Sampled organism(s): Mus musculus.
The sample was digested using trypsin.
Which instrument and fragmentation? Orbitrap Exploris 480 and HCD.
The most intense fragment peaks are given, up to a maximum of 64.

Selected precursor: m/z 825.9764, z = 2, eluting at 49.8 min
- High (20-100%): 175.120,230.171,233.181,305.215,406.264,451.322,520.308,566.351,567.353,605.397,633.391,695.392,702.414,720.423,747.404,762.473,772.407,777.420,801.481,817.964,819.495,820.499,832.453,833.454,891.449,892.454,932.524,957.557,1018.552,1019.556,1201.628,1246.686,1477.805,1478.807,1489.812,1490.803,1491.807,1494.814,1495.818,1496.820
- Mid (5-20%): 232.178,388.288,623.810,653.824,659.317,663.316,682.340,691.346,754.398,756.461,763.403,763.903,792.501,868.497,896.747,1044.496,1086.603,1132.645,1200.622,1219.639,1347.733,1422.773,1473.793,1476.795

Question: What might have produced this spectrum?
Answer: (+304.21)-TNLSVHEDK(+304.21) - confident

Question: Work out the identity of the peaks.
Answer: 451.322 = y1 | 566.351 = y2 | 695.392 = y3 | 832.453 = y4 | 1018.552 = y6 | 406.264 = b1 | 520.308 = b2 | 633.391 = b3 | 720.423 = b4 | 819.495 = b5 | 1200.622 = b8 | 702.414 = b4-H2O | 801.481 = b5-H2O | 605.397 = a3 | 305.215 = intact tag

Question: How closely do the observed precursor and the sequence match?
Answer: Computed m/z 825.9690, giving +9.0 ppm error.